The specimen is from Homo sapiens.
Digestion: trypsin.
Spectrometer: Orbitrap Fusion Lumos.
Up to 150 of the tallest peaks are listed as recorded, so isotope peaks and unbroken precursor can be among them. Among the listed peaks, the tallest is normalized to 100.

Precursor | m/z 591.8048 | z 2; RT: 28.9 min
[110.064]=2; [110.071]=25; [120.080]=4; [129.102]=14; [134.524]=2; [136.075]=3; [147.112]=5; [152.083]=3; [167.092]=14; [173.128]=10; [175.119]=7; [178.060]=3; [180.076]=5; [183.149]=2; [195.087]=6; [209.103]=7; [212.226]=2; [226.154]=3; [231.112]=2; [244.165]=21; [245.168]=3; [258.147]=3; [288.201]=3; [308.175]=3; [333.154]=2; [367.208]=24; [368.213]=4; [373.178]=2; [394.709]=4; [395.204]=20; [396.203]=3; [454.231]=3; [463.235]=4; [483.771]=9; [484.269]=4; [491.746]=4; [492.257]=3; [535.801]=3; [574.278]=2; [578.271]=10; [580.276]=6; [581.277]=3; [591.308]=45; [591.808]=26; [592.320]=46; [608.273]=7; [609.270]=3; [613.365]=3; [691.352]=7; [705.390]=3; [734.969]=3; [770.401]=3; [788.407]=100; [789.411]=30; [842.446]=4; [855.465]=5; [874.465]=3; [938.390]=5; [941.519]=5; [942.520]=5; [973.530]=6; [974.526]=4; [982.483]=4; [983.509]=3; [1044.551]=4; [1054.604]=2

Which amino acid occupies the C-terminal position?
R, arginine.

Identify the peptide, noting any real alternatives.
SLGHPIGMSGAR (99%)

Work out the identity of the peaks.
- 175.12: y_1
- 578.27: y_6
- 691.35: y_7
- 788.41: y_8
- 394.71: y_8++
- 463.24: y_9++
- 982.48: y_10
- 491.75: y_10++
- 258.15: b_3
- 395.20: b_4
- 492.26: b_5
- 373.18: y_4-NH3
- 770.40: y_8-H2O
- 454.23: y_9-H2O++
- 173.13: a_2
- 367.21: a_4
- 591.81: parent++
- 167.09: internal GH-CO
- 195.09: internal GH
- 110.07: H immonium
- 368.21: a_4 isotope
- 396.20: b_4 isotope
- 789.41: y_8 isotope

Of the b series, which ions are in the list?
b3, b4 and b5.

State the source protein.
Acetyl-CoA acetyltransferase, mitochondrial (ACAT1, P24752), residues 382 to 393.

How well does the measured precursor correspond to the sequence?
Calculation gives m/z 591.8060, hence an error of -2.1 ppm.

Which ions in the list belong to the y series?
y1, y6, y7, y8, y9 and y10.